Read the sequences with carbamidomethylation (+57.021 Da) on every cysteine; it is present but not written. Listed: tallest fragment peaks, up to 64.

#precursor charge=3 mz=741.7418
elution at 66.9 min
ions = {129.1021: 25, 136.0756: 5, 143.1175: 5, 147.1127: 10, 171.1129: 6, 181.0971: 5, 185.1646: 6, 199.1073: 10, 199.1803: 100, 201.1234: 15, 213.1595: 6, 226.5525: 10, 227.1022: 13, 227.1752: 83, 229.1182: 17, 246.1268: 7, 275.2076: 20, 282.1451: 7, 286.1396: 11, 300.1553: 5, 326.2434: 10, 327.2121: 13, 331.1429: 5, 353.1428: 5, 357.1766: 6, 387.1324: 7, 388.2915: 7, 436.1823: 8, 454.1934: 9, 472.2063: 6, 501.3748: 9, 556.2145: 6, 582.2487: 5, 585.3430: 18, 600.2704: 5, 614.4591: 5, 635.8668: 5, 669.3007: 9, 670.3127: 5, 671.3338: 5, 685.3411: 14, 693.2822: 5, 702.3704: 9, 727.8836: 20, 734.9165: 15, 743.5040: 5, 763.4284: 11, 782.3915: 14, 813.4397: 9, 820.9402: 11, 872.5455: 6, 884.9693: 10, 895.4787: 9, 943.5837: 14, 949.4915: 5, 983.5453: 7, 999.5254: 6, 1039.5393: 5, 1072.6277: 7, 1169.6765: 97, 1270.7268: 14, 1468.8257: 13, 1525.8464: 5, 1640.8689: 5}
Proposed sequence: IIVEGAN(deam)GPTTPEAEEILIKK
ID confidence: 99%
Modified residues: deamidation on N7
Monoisotopic mass: 2222.2046 Da
Labelled peaks: 147.1127 (y1) | 275.2076 (y2) | 388.2915 (y3) | 501.3748 (y4) | 614.4591 (y5) | 743.5040 (y6) | 872.5455 (y7) | 943.5837 (y8) | 1072.6277 (y9) | 1169.6765 (y10) | 585.3430 (y10++) | 1270.7268 (y11) | 635.8668 (y11++) | 1468.8257 (y13) | 734.9165 (y13++) | 1525.8464 (y14) | 763.4284 (y14++) | 1640.8689 (y15) | 820.9402 (y15++) | 884.9693 (y17++) | 949.4915 (y18++) | 227.1752 (b2) | 326.2434 (b3) | 129.1021 (y1-H2O) | 199.1803 (a2) | 171.1129 (int PT-CO) | 181.0971 (int PT-H2O) | 185.1646 (int IV-CO) | 199.1073 (int PT) | 201.1234 (int VE-CO) | 213.1595 (int IV) | 227.1022 (int PE) | 229.1182 (int VE) | 282.1451 (int PTT-H2O) | 286.1396 (int VEG) | 300.1553 (int PTT) | 357.1766 (int VEGA)

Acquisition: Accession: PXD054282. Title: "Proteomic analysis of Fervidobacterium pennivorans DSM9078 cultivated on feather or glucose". This sample is of Fervidobacterium pennivorans DSM 9078 origin. Sample conditions: strain: DSM 9078; genome: CP003260. Proteins were digested with trypsin. Acquisition was done on Orbitrap Exploris 480.